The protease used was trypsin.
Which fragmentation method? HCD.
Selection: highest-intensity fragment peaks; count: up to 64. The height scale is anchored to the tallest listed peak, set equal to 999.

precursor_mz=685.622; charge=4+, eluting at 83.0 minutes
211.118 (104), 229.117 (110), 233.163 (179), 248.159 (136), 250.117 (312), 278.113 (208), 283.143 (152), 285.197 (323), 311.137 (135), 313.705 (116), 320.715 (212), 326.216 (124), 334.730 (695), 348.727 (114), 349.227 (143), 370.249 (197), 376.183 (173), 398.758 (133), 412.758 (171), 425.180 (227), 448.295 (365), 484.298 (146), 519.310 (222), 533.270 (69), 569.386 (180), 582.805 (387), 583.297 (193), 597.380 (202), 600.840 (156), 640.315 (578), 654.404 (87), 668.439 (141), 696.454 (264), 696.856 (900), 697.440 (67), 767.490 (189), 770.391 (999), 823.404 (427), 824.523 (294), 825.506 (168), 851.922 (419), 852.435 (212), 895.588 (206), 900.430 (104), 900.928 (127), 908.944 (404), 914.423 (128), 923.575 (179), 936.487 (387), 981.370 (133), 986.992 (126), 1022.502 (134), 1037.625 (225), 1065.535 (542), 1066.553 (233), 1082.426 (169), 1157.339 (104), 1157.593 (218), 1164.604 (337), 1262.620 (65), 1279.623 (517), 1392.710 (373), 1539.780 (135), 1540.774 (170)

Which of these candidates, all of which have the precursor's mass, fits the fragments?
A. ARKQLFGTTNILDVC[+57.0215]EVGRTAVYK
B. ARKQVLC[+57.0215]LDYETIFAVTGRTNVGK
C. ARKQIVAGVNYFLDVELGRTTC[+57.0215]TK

C - ARKQIVAGVNYFLDVELGRTTC[+57.0215]TK. b and y ions matched to peaks: 2 for A, 4 for B and 27 for C.

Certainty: 99%
Matched peaks: {"211.118": "b2-NH3+", "229.117": "int(LD)", "248.159": "y2+", "250.117": "int(NY-CO)", "278.113": "int(NY)", "283.143": "int(YF-CO)", "311.137": "int(YF)", "348.727": "b6++", "376.183": "int(FLD)", "412.758": "b8++", "425.180": "int(NYF)", "484.298": "b4+", "519.310": "b10++", "533.270": "y9++", "569.386": "a5+", "582.805": "y10++", "597.380": "b5+", "600.840": "b11++", "640.315": "y11++", "696.454": "b6+", "696.856": "y12++", "767.490": "b7+", "770.391": "y13++", "823.404": "y7+", "851.922": "y14++", "900.430": "y15-NH3++", "900.928": "y15-NH3++ isotope", "908.944": "y15++", "923.575": "b9+", "936.487": "y8+", "986.992": "y17++", "1022.502": "y18++", "1037.625": "b10+", "1065.535": "y9+", "1164.604": "y10+", "1279.623": "y11+", "1392.710": "y12+", "1539.780": "y13+", "1540.774": "y13+ isotope"}